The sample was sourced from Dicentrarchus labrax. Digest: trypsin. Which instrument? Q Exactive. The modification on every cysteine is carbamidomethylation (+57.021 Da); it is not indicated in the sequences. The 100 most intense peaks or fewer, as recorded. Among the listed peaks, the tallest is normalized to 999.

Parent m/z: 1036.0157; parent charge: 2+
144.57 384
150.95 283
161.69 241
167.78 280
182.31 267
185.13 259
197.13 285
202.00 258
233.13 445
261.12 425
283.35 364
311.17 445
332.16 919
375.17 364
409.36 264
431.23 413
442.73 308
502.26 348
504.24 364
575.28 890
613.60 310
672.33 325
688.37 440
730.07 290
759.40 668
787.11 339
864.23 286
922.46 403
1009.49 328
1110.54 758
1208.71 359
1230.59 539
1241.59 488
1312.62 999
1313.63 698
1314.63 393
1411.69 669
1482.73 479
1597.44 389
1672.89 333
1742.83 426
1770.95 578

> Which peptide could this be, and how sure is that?
LTNPYAVAMTSYALANENK - 99%

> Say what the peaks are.
AL internal 185.13 | b2-18 197.13 | PY-28 internal 233.13 | PY internal 261.12 | b3-18 311.17 | PYA internal 332.16 | NPY internal 375.17 | PYAV internal 431.23 | PYAVA internal 502.26 | y4 504.24 | y5 575.28 | y6 688.37 | b7 759.40 | y8 922.46 | y9 1009.49 | y10 1110.54 | y11 1241.59 | b12 1312.62 | b12 isotope 1313.63 | b12 2nd isotope 1314.63 | y13 1411.69 | y14 1482.73 | y16 1742.83

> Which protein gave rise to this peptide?
Complement component c3-1 (C3, F8R8R0), residues 1173 to 1191.

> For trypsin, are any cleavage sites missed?
No.

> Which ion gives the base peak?
The peak at m/z 1312.62 is assigned to b12, which represents the first 12 residues (LTNPYAVAMTSY), charge 1+.